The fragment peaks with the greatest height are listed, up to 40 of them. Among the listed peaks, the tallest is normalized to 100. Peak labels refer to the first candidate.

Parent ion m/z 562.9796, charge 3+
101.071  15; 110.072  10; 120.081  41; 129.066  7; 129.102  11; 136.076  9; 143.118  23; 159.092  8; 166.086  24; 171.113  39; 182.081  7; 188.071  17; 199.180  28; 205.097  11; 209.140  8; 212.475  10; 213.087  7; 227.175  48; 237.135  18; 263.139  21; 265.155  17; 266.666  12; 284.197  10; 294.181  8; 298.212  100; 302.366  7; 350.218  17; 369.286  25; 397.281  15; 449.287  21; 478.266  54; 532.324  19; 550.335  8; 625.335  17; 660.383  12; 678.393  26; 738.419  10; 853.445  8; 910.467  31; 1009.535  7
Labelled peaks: Imm-Q (101.071), Imm-H (110.072), Imm-F (120.081), y1-H2O (129.102), a2 (209.140), b2 (237.135), b5-H2O²⁺ (266.666), y2 (294.181), b3 (350.218), b4 (449.287), y4 (478.266), b5-H2O (532.324), b5 (550.335), y5 (625.335), b6-H2O (660.383), b6 (678.393), y6 (738.419), y7 (853.445), y8 (910.467), y9 (1009.535)
Peptide: HVIVTQVGDLFPSFK
Estimated probability: 0.99
Not ruled out: nothing close
Molecular formula: C80H123N19O21 | Theoretical neutral mass: 1685.9141 Da | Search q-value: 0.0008 | Stretches of unproven order: H1-V2, P12-S13, F14-K15

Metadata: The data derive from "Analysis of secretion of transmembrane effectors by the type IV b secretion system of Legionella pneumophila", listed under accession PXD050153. In terms of species, the sample is from Legionella pneumophila. The protein sample was treated with trypsin for digestion. Measured on Q Exactive (HCD).